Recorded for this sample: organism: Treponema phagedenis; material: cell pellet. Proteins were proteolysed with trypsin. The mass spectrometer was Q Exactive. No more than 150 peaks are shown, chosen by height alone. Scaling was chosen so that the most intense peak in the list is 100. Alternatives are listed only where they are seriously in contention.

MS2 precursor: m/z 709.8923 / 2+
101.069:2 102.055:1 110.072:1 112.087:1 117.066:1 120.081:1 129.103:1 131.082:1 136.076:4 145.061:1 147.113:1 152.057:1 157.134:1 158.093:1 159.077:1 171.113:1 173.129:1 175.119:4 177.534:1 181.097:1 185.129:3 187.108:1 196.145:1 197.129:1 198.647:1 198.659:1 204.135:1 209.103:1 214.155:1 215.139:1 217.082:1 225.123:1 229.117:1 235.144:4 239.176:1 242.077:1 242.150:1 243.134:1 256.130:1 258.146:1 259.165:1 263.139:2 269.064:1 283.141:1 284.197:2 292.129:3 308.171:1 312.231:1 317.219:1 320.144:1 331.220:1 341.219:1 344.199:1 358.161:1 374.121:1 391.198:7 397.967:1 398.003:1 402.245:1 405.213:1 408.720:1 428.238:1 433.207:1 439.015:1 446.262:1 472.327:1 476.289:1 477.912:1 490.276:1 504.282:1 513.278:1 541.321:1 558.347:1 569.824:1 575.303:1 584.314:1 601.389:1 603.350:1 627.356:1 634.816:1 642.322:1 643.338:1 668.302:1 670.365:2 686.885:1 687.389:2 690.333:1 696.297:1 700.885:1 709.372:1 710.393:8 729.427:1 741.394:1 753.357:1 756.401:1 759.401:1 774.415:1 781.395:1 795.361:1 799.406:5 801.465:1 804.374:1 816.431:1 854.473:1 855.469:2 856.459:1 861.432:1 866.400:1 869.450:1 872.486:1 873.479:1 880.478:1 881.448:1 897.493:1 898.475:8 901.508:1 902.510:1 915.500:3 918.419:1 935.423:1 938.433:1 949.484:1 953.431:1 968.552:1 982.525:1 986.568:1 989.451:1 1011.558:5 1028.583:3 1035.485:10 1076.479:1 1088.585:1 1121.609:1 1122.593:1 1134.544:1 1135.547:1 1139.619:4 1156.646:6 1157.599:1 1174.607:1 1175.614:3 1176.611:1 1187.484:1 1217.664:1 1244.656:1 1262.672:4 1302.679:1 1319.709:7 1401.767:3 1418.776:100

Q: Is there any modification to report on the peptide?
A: None.

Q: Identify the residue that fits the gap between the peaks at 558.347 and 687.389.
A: Between the peaks lies a gap of 129.042, matching glutamate (E), for which the residue mass is 129.043.

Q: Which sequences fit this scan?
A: VYQIVEEINRR
Estimated probability: 0.99
Next best: none found

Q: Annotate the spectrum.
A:
* 1418.776 = precursor
* 898.475 = y7-NH3
* 391.198 = b3
* 1319.709 = y10
* 1156.646 = y9
* 1011.558 = y8-NH3
* 799.406 = y6-NH3
* 1139.619 = y9-NH3
* 235.144 = a2
* 136.076 = imm Y
* 175.119 = y1
* 915.500 = y7
* 1028.583 = y8
* 670.365 = y5-NH3
* 263.139 = b2
* 687.389 = y5
* 1244.656 = b10
* 504.282 = b4
* 816.431 = y6
* 112.087 = imm R-NH3
* 541.321 = y4-NH3
* 558.347 = y4
* 1302.679 = y10-NH3
* 405.213 = int YQI
* 102.055 = imm E
* 700.885 = precursor-H2O^2
* 344.199 = y5^2
* 569.824 = y9-H2O^2
* 158.093 = y1-NH3
* 428.238 = y3-NH3
* 861.432 = b7
* 476.289 = a4
* 513.278 = int EINR
* 341.219 = int QIV
* 603.350 = b5
* 897.493 = y7-H2O
* 358.161 = int VEE
* 331.220 = y2
* 408.720 = y6^2
Looks chimeric with: ALVVPGQAEQYSR (2+, m/z 709.38): b2 185.129, b3 284.197, y6 753.357, y8 938.433, y9 1035.485